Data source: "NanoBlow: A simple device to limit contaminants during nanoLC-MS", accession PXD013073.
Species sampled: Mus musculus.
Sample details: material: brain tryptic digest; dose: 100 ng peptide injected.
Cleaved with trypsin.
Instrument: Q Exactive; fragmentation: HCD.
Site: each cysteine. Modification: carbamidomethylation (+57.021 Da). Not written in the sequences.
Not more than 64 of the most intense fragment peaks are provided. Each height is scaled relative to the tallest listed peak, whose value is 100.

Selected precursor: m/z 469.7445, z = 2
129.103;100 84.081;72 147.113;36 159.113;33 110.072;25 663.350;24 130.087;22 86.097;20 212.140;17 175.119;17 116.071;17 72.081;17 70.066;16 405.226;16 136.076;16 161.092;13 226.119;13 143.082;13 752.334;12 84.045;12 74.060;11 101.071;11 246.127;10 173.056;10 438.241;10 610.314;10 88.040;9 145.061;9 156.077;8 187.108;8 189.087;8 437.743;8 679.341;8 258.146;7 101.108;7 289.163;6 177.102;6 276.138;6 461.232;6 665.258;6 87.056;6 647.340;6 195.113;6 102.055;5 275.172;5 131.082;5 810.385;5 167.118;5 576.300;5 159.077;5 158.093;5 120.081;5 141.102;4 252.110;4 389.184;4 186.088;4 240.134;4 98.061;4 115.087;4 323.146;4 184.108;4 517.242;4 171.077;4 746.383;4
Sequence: KM(ox)PQYQK (99%)
Mods: oxidation on M2; Chemical formula: C41H67N11O12S; Calculated mass: 937.4691 Da; Precursor error: +5.7 ppm; Matched intensity: 50%; Bonds covered: 5 of 6; Precursor neutral mass: 937.474 Da; Residues the ladder does not order: P3-Q4
Fragment annotation:
129.103;100 [y1-H2O] 84.081;72 [imm(K-NH3)] 147.113;36 [y1] 159.113;33 [?] 110.072;25 [?] 663.350;24 [y5] 130.087;22 [y1-NH3] 86.097;20 [?] 212.140;17 [b2-CH4SO] 175.119;17 [?] 116.071;17 [?] 72.081;17 [?] 70.066;16 [imm(P)] 405.226;16 [?] 136.076;16 [imm(Y)] 161.092;13 [?] 226.119;13 [?] 143.082;13 [?] 752.334;12 [?] 84.045;12 [imm(Q-NH3)] 74.060;11 [?] 101.071;11 [imm(Q)] 246.127;10 [?] 173.056;10 [?] 438.241;10 [y3] 610.314;10 [?] 88.040;9 [?] 145.061;9 [?] 156.077;8 [?] 187.108;8 [?] 189.087;8 [?] 437.743;8 [prec-CH4SO^2] 679.341;8 [?] 258.146;7 [y2-NH3] 101.108;7 [a1] 289.163;6 [?] 177.102;6 [?] 276.138;6 [b2] 461.232;6 [prec-NH3^2] 665.258;6 [?] 87.056;6 [?] 647.340;6 [?] 195.113;6 [?] 102.055;5 [?] 275.172;5 [y2] 131.082;5 [?] 810.385;5 [y6] 167.118;5 [?] 576.300;5 [?] 159.077;5 [?] 158.093;5 [?] 120.081;5 [?] 141.102;4 [?] 252.110;4 [?] 389.184;4 [internal PQY] 186.088;4 [?] 240.134;4 [?] 98.061;4 [?] 115.087;4 [?] 323.146;4 [?] 184.108;4 [?] 517.242;4 [internal PQYQ] 171.077;4 [?] 746.383;4 [y6-CH4SO]